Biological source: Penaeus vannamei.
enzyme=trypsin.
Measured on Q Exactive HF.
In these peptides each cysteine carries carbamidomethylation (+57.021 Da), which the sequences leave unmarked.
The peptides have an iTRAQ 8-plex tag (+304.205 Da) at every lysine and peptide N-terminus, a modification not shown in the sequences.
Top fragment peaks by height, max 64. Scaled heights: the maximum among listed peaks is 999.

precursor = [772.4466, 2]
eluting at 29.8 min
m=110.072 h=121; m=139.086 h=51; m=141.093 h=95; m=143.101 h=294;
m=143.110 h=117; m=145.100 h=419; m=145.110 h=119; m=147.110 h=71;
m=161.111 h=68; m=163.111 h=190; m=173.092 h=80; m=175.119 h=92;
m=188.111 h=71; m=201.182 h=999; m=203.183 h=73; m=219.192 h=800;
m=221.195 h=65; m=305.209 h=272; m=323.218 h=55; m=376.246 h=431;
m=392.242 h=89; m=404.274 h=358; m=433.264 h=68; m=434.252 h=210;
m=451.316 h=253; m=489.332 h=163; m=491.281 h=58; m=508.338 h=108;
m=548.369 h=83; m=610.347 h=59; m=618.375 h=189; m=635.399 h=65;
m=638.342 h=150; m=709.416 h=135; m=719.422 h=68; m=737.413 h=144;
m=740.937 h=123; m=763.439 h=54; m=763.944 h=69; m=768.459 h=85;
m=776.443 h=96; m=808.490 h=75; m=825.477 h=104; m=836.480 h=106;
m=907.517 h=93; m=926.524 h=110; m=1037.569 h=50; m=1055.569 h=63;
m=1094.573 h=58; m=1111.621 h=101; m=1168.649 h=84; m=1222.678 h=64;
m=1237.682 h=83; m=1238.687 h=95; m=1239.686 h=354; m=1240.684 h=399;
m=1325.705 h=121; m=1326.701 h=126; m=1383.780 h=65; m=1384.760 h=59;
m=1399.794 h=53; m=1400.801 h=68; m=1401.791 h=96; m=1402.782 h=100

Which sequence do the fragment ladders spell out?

The precursor has m/z 772.4466 and charge 2+, which gives a neutral mass of 1542.879 Da.

Start at 19.018 (water plus a proton) and follow the y series from the C-terminus:
y1 451.316: +432.298 = K(+304.21)
y2 508.338: +57.022 = G
y4 768.459: +260.121 = tentatively L/I + M(+15.99), or P + Y, order unknown
y5 825.477: +57.018 = G
y6 926.524: +101.047 = T
y7 1055.569: +129.045 = E
y8 1168.649: +113.080 = L/I
Subtracting the last y ion from MH+: 375.24 = A with the terminal +304.21

b ladder from the N-terminus, baseline proton = 1.007:
b1 376.246: +375.239 = A with the terminal +304.21
b2 489.332: +113.086 = L/I
b3 618.375: +129.043 = E
b4 719.422: +101.047 = T
b5 776.443: +57.021 = G

Sequence with mass gaps: ALETG<gap 260.121>GK. Read L as L or I.

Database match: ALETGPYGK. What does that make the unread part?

PY weighs 260.116, for the gap of 260.121.
Its calculated mass is 1542.887 Da, and the precursor gives 1542.879.

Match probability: 99%
What each peak is:
y(1): 451.316
y(2): 508.338
y(4): 768.459
y(5): 825.477
y(6): 926.524
y(7): 1055.569
y(8): 1168.649
b(1): 376.246
b(2): 489.332
b(3): 618.375
b(4): 719.422
b(5): 776.443
precursor-H2O++: 763.439
precursor-NH3++: 763.944
Looks chimeric with: EGFVVSGNK, 2+, precursor 772.94. Ions: b(3) 638.342, y(4) 709.416, b(4) 737.413, b(5) 836.480, b(8) 1094.573